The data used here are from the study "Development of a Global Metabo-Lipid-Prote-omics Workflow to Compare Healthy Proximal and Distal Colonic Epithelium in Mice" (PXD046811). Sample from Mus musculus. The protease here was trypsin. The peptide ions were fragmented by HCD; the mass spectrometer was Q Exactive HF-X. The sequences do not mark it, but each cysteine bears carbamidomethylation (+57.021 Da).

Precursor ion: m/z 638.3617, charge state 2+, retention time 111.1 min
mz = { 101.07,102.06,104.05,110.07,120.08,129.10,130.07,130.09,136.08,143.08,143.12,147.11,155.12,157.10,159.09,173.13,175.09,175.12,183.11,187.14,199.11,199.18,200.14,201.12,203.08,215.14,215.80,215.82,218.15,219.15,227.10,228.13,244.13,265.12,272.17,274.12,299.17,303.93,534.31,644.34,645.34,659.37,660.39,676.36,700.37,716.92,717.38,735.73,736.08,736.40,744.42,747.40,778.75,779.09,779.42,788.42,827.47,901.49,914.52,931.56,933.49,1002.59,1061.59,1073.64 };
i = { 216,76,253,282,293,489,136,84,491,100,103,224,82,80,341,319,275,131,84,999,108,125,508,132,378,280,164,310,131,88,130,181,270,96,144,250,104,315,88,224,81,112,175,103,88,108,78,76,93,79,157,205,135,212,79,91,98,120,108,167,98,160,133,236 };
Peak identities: 147.11 y1, 931.56 y8, 1002.59 y9, 1073.64 y10, 203.08 b2, 274.12 b3, 129.10 y1-H2O, 130.09 y1-NH3, 175.09 a2, 104.05 M immonium, 159.09 W immonium
Best hit: MAAASALLTWLK
Match probability: 90%
Molecular formula: C59H98N14O15S
Mass error: +2.5 ppm
Share of listed intensity explained: 24%
Cleavages seen: 4 of 11
Protein: Dynein axonemal assembly factor 5 (Dnaaf5, B9EJR8)
Location: 759-770